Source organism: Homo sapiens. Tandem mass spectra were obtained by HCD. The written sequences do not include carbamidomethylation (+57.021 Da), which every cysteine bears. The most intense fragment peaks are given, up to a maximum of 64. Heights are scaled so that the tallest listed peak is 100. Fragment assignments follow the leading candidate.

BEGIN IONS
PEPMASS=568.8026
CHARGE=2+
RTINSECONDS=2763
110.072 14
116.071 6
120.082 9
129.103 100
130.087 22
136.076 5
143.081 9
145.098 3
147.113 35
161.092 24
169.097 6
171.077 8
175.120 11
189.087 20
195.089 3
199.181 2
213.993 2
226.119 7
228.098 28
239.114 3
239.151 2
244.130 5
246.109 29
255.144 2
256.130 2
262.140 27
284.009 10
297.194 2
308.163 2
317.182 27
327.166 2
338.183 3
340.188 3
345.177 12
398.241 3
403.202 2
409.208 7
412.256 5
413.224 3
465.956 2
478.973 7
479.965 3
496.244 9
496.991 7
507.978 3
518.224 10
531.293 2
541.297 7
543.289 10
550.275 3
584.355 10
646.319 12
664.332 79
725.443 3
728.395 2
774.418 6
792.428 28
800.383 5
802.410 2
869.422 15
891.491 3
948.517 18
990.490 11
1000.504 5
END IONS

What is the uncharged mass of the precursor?
1135.591 Da, from (m/z − 1.00728) × 2.

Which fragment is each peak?
147.113: y_1, 262.140: y_2, 409.208: y_3, 496.244: y_4, 664.332: y_6, 792.428: y_7, 891.491: y_8, 948.517: y_9, 189.087: b_2, 246.109: b_3, 345.177: b_4, 728.395: b_8, 990.490: b_10, 129.103: y_1-H2O, 130.087: y_1-NH3, 244.130: y_2-H2O, 646.319: y_6-H2O, 774.418: y_7-H2O, 171.077: b_2-H2O, 228.098: b_3-H2O, 327.166: b_4-H2O, 161.092: a_2, 317.182: a_4, 169.097: internal-PA, 256.130: internal-PAS, 297.194: internal-KPA, 403.202: internal-PASF, 518.224: internal-PASFD, 120.082: imm F

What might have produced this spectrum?
TSGVKPASFDK
ID confidence: 0.99

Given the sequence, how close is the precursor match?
+2.9 ppm, based on a calculated m/z of 568.8009.

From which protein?
Serine/threonine-protein kinase WNK1 (WNK1, Q9H4A3), residues 436 to 446.